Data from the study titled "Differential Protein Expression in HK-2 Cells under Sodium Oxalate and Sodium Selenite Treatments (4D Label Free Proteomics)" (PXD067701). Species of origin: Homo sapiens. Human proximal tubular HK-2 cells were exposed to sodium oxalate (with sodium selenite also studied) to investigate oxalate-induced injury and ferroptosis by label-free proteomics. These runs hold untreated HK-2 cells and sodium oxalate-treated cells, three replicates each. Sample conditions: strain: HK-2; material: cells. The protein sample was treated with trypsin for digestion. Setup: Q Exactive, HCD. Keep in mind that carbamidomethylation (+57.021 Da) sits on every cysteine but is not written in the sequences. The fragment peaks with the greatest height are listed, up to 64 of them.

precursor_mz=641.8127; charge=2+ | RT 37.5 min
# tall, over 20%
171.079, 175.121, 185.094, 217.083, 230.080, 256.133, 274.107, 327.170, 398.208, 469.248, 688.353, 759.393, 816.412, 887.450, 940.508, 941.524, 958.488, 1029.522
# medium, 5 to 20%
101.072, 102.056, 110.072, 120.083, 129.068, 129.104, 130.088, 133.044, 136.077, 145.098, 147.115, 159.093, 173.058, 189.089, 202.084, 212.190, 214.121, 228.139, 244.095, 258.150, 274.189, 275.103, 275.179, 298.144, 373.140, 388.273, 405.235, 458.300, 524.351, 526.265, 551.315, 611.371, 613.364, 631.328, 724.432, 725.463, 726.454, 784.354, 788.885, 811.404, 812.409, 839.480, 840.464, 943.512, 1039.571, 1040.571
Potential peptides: {"DNLEMEYLQK": "low, 45%"}
Precursor neutral mass: 1281.611 Da
Fragment assignments:
- 101.072: Imm-Q
- 102.056: Imm-E
- 129.104: y_1-H2O+
- 130.088: y_1-NH3+
- 136.077: Imm-Y
- 147.115: y_1+
- 202.084: a_2+
- 230.080: b_2+
- 551.315: y_4+
- 811.404: y_6+